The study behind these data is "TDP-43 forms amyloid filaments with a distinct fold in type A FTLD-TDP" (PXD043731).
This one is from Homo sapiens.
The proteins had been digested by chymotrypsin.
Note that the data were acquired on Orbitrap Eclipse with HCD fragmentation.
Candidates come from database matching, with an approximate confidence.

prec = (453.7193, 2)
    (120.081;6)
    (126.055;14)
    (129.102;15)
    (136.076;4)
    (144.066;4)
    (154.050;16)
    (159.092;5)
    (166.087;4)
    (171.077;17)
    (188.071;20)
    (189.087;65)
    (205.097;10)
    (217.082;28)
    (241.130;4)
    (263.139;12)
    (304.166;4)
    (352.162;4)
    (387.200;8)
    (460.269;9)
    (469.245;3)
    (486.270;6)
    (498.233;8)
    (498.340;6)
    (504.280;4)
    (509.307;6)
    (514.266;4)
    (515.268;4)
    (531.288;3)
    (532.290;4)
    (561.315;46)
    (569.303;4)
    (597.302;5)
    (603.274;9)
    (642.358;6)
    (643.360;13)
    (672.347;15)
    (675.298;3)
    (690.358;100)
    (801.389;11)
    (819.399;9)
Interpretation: SEETRVW [secure]
Modified residues: none | Molecular formula: C39H59N11O14 | Calculated monoisotopic mass: 905.4243 Da | Error: -0.3 ppm | Intensity explained: 63% | Bonds covered: 6 of 6 | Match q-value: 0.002
Marked peaks: [(159.09, "imm. W"), (189.09, "a2"), (205.10, "y1"), (217.08, "b2"), (304.17, "y2"), (387.20, "int. ETR"), (460.27, "y3"), (486.27, "int. ETRV"), (561.32, "y4"), (603.27, "b5"), (672.35, "y5-18"), (690.36, "y5"), (801.39, "y6-18"), (819.40, "y6")]